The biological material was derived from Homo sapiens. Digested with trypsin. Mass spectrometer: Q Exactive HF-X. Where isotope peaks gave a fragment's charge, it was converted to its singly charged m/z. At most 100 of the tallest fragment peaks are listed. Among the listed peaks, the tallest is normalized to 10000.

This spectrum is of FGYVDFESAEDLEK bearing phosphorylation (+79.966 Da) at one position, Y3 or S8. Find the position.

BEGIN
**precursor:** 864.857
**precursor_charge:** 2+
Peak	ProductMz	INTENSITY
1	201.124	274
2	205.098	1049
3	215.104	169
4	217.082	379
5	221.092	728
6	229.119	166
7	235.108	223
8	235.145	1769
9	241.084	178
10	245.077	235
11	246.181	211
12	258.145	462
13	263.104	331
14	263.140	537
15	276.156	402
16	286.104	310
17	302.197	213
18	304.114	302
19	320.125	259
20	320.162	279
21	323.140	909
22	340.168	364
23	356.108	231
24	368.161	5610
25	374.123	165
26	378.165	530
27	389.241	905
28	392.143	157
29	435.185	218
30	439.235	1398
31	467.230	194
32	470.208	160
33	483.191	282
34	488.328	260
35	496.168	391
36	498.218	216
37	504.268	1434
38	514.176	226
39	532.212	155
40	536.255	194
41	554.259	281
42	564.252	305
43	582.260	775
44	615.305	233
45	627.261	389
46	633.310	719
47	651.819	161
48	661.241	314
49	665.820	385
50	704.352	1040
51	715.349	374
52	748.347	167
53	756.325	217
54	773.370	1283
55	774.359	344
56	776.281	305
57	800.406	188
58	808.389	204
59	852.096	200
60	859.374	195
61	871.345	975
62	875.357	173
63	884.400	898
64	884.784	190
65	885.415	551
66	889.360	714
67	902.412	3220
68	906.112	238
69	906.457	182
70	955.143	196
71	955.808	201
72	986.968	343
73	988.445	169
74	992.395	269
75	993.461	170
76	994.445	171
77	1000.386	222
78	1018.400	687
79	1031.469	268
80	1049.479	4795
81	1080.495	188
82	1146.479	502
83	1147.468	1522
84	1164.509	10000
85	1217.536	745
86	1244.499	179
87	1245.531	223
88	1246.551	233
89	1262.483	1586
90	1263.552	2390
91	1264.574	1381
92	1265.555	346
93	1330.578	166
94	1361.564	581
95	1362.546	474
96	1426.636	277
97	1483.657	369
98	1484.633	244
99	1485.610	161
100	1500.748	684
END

The modification must be on S8, not on Y3, to fit b_3 at 368.161, y_9 at 1147.468 and y_10 at 1262.483. The residue carrying it is S8: FGYVDFES(+79.97)AEDLEK.

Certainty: firm
Ion assignments: 201.124 internal DL-CO, 205.098 b_2, 215.104 internal VD, 217.082 internal ED-CO, 221.092 internal GY, 229.119 internal DL, 235.108 internal DF-CO, 235.145 internal YV-CO, 245.077 internal ED, 258.145 y_2-H2O, 263.104 internal DF, 263.140 internal YV, 276.156 y_2, 320.162 internal GYV, 340.168 a_3, 368.161 b_3, 378.165 internal YVD, 389.241 y_3, 435.185 internal GYVD, 439.235 a_4, 467.230 b_4, 504.268 y_4, 554.259 a_5, 564.252 b_5-H2O, 582.260 b_5, 615.305 y_5-H2O, 633.310 y_5, 704.352 y_6, 773.370 y_7-H3PO4, 871.345 y_7, 902.412 y_8-H3PO4, 1000.386 y_8, 1049.479 y_9-H3PO4, 1147.468 y_9, 1164.509 y_10-H3PO4, 1262.483 y_10, 1361.564 y_11, 1426.636 y_12-H3PO4, 1483.657 y_13-H3PO4, 1484.633 b_13-H3PO4